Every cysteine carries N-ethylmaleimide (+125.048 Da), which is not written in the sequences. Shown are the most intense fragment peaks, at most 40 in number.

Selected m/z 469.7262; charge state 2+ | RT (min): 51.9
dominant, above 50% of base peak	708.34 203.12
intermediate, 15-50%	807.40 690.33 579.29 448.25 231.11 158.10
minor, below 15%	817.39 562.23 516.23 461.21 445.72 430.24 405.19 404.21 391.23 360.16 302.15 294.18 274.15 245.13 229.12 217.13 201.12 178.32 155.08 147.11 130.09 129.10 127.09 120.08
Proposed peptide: MVEMGPFK
Estimated probability: 99%
Runners-up: none close
Modified residues: none | Calculated mass: 937.4401 Da | Precursor mass error: -2.4 ppm | Matched intensity: 91% | Precursor neutral mass: 937.438 Da | Order not fixed by the main ion series: none
Annotated peaks:
- 147.11: y1
- 294.18: y2
- 391.23: y3
- 448.25: y4
- 579.29: y5
- 708.34: y6
- 807.40: y7
- 404.21: y7(2+)
- 231.11: b2
- 360.16: b3
- 129.10: y1-H2O
- 130.09: y1-NH3
- 430.24: y4-H2O
- 690.33: y6-H2O
- 203.12: a2
- 461.21: precursor-NH3(2+)
- 127.09: internal GP-CO
- 155.08: internal GP
- 201.12: internal VE-CO
- 217.13: internal PF-CO
- 229.12: internal VE
- 245.13: internal PF
- 302.15: internal GPF
- 120.08: immonium F

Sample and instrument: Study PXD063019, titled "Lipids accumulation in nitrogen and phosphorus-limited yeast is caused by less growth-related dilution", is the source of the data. Organisms in this study: Yarrowia lipolytica and Rhodotorula toruloides. Cleaved with trypsin. MS/MS fragmentation: HCD.